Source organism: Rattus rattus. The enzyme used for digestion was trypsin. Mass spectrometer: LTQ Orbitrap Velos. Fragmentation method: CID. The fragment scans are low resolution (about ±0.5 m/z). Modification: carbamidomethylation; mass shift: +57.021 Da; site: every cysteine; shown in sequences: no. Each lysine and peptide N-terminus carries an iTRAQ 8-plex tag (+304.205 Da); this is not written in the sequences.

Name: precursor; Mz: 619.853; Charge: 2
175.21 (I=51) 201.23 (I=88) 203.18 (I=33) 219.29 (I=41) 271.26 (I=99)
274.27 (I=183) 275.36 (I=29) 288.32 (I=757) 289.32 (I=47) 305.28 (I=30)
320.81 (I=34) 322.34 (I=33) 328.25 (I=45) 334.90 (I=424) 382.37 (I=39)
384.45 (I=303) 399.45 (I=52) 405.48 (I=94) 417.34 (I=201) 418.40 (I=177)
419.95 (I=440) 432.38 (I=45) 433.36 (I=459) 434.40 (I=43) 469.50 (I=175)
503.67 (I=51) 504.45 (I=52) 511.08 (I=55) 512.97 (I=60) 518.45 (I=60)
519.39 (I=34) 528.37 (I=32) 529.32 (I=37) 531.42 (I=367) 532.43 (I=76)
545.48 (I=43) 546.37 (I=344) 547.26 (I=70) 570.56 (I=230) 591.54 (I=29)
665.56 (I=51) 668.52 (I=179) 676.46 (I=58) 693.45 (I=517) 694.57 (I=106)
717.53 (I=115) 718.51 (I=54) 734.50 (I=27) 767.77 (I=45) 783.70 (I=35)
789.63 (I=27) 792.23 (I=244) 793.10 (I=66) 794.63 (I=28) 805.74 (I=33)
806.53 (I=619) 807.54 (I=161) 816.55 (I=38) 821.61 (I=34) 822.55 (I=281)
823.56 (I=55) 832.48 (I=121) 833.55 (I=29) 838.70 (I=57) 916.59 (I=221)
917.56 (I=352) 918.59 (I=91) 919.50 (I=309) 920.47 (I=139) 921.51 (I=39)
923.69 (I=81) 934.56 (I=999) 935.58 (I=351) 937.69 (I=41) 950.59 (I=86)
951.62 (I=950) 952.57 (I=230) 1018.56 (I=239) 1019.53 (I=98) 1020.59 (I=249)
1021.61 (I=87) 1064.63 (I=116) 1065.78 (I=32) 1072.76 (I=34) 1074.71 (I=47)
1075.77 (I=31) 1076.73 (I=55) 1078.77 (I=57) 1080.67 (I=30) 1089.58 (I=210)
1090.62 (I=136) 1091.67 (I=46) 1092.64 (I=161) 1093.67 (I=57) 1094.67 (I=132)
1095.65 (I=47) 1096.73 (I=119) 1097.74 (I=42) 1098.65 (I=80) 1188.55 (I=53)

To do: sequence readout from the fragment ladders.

The precursor appears at m/z 619.853 with charge 2+; its neutral mass is 1237.691 Da.

Series: y; read from: C-terminus; start: water plus a proton (19.018):
y1 175.21: +156.19 = R
y2 288.32: +113.11 = L/I
y3 417.34: +129.02 = E
y4 546.37: +129.03 = E
y5 693.45: +147.08 = F
y6 806.53: +113.08 = L/I
The gap from the last y ion to the whole peptide (MH+) is 432.17, which corresponds to Q with the terminal +304.21

b-ion series, N-terminus onward, starting at 1.007 (a proton):
b1 433.36: +432.35 = Q with the terminal +304.21
b 822.55: +389.19 = a gap (residues unknown)
b 951.62: +129.07 = E
b 1064.63: +113.01 = L/I
From the last b ion up to MH+ less water: 156.06 = R

The assignment is QLFEELR, and calculation gives its mass as 1237.697 Da. The ladders do not distinguish L from I.

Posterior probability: 98%
Fragment matches: 175.21: y1; 288.32: y2; 417.34: y3; 546.37: y4; 693.45: y5; 806.53: y6; 433.36: b1; 822.55: b4; 951.62: b5; 1064.63: b6; 271.26: y2-NH3; 934.56: b5-NH3; 405.48: a1; 518.45: a2; 665.56: a3; 434.40: b1 isotope; 547.26: y4 isotope; 694.57: y5 isotope; 807.54: y6 isotope; 823.56: b4 isotope; 935.58: b5-NH3 isotope; 952.57: b5 isotope; 1065.78: b6 isotope